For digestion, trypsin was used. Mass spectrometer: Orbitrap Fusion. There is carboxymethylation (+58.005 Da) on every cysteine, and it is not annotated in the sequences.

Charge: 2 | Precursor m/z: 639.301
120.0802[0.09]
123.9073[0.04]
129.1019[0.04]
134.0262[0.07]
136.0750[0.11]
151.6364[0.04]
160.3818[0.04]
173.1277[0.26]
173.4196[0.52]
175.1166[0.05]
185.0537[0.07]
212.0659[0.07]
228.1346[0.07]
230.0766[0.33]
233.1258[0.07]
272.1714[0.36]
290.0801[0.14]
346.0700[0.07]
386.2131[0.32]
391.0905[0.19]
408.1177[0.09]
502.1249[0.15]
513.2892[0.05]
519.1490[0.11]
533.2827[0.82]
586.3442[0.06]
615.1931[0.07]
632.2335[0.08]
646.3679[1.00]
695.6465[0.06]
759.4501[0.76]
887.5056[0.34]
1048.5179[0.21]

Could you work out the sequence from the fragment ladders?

From precursor m/z 639.301 and charge 2+, the neutral mass comes to 1276.587 Da.

Stepping through the y ions from the C-terminus, beginning from water plus a proton (19.018):
y1 175.1166: +156.0988 = R
y2 272.1714: +97.0548 = P
y3 386.2131: +114.0417 = N
y4 533.2827: +147.0696 = F
y5 646.3679: +113.0852 = L/I
y6 759.4501: +113.0822 = L/I
y7 887.5056: +128.0555 = Q
y8 1048.5179: +161.0123 = C(+58.01)
Mass difference, last y ion to MH+: 229.08 = tentatively D + N, order unknown

b ladder, starting at 1.007 for a proton, read from the N-terminus:
b2 230.0766: +229.0693 = tentatively D + N, order unknown
b3 391.0905: +161.0139 = C(+58.01)
b4 519.1490: +128.0585 = Q
b5 632.2335: +113.0845 = L/I

That gives <229.0693>CQLLFNPR; these steps do not settle the rest. L = Leu or Ile.

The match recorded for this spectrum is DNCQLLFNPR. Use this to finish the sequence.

Gap 229.0693 -> DN (229.070)
Its calculated mass is 1276.587 Da, and the precursor gives 1276.587.

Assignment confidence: 99%
Marked peaks: 120.0802 -> immonium F, 175.1166 -> y1, 212.0659 -> b2-H2O, 230.0766 -> b2, 272.1714 -> y2, 290.0801 -> internal CQ, 386.2131 -> y3, 391.0905 -> b3, 502.1249 -> b4-NH3, 519.1490 -> b4, 533.2827 -> y4, 632.2335 -> b5, 646.3679 -> y5, 759.4501 -> y6, 887.5056 -> y7, 1048.5179 -> y8